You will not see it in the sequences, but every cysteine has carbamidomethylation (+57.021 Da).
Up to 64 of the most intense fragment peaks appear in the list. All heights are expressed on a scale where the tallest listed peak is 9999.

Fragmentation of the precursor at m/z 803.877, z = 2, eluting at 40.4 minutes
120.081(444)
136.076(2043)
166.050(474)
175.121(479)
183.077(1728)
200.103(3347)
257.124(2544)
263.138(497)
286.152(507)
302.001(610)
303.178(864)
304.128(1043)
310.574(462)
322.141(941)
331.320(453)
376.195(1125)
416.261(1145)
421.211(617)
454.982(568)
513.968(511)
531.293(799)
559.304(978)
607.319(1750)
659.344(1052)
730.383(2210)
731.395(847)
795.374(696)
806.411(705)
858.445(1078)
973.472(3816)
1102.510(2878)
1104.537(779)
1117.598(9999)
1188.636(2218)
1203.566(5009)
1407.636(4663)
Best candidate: AQGFTEDQAQDIQR (99%)
Modifications: none; Elemental formula: C66H103N21O26; Monoisotopic mass: 1605.7383 Da; Bonds covered: 12 of 13; From protein: Fanconi anemia group G protein (FANCG, O15287); Protein positions: 85-98; Species: Homo sapiens; Precursor neutral mass: 1605.739 Da
Marked peaks:
120.081(444) = immonium F
136.076(2043) = ?
166.050(474) = ?
175.121(479) = y1
183.077(1728) = b2-NH3
200.103(3347) = b2
257.124(2544) = b3
263.138(497) = ?
286.152(507) = y2-NH3
302.001(610) = ?
303.178(864) = y2
304.128(1043) = ?
310.574(462) = ?
322.141(941) = ?
331.320(453) = ?
376.195(1125) = ?
416.261(1145) = y3
421.211(617) = y7-NH3 2+
454.982(568) = ?
513.968(511) = ?
531.293(799) = y4
559.304(978) = ?
607.319(1750) = ?
659.344(1052) = y5
730.383(2210) = y6
731.395(847) = ?
795.374(696) = p-NH3 2+
806.411(705) = ?
858.445(1078) = y7
973.472(3816) = y8
1102.510(2878) = y9
1104.537(779) = ?
1117.598(9999) = ?
1188.636(2218) = ?
1203.566(5009) = y10
1407.636(4663) = y12

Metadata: The sample was taken from Homo sapiens. Fragmentation type: HCD.